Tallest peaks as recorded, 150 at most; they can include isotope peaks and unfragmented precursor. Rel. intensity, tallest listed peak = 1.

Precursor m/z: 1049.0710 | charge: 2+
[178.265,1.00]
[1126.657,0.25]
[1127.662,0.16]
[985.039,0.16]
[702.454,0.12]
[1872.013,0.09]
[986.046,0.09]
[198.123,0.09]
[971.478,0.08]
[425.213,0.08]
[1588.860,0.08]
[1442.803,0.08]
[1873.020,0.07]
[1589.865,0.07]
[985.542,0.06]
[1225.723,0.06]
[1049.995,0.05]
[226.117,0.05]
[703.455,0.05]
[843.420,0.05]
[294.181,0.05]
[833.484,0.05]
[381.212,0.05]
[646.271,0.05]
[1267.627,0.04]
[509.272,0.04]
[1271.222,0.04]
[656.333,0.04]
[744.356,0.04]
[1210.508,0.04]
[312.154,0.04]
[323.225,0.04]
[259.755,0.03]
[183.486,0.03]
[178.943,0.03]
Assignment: [Carbamidomethyl]-APPSVFSEVPQAQPVLVFK
Conf.: probable
Modifications: carbamidomethylation on the N-terminus | Elemental formula: C99H153N23O27 | Calculated mass: 2096.1306 Da | Precursor mass error: -1.5 ppm | Intensity explained: 53% | Bond coverage: 9 of 18 | Protein: Aspartate aminotransferase (GOT1, A0A096P648) | Protein positions: 2-20 | Observed mass: 2096.127 Da
Annotation: y10 1126.657; y10 iso1 1127.662; y18²⁺ 985.039; y6 702.454; y17 1872.013; y18²⁺ iso2 986.046; a2 198.123; b9 971.478; int. PQAQ 425.213; y14 1588.860; y17 iso1 1873.020; y14 iso1 1589.865; y18²⁺ iso1 985.542; y11 1225.723; b2 226.117; y6 iso1 703.455; y2 294.181; int. PPSV 381.212; b12 1267.627; b5 509.272; b6 656.333

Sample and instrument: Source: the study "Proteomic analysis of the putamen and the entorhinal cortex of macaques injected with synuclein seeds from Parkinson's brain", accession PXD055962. Sample conditions: organism: Papio (baboon). The protein sample was treated with trypsin for digestion. Fragmentation was carried out by HCD, with Orbitrap Fusion Lumos as the instrument.